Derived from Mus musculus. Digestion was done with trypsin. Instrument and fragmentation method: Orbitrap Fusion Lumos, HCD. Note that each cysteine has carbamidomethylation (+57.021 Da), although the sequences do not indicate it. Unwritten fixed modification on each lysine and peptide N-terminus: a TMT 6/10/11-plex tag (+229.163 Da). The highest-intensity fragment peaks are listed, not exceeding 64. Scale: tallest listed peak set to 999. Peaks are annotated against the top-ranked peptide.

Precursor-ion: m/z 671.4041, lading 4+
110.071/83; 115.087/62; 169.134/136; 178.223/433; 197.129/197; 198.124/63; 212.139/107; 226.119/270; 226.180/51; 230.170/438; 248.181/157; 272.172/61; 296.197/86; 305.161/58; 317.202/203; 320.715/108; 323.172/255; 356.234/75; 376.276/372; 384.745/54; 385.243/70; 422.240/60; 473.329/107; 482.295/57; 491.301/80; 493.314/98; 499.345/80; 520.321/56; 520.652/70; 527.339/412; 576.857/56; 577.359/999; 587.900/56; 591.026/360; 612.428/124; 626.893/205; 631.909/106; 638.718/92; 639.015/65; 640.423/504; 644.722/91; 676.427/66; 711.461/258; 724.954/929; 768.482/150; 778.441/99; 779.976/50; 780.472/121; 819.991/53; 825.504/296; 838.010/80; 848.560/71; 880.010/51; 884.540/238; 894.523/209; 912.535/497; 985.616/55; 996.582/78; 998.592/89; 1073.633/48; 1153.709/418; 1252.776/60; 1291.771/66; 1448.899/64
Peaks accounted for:
y1: 376.276
y2: 491.301
y3: 848.560
y4: 985.616
y4++: 493.314
y6: 1153.709
y6++: 577.359
y6+++: 385.243
y7: 1252.776
y7++: 626.893
y8++: 676.427
y9: 1448.899
y9++: 724.954
y12+++: 591.026
b1: 317.202
b3: 527.339
b4: 640.423
b5: 711.461
b6: 768.482
b7: 825.504
b8: 912.535
y5-NH3++: 520.321
y10-H2O++: 779.976
y10-NH3++: 780.472
b8-H2O: 894.523
a3: 499.345
a4: 612.428
a8: 884.540
int. PV-CO: 169.134
int. PV: 197.129
int. PQ-CO: 198.124
int. PQ: 226.119
int. PVV: 296.197
int. PPQ: 323.172
int. PQPV: 422.240
int. PAHKD: 778.441
immonium H: 110.071
intact tag: 230.170
Top hit: SPLLAGGSPPQPVVPAHKDK
Estimated confidence: high, 99%
Modifications: only the fixed ones; Intensity explained: 79%; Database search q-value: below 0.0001; Precursor neutral mass: 2681.587 Da; Order taken from the database: P2-L3, P9-Q11, P15-A16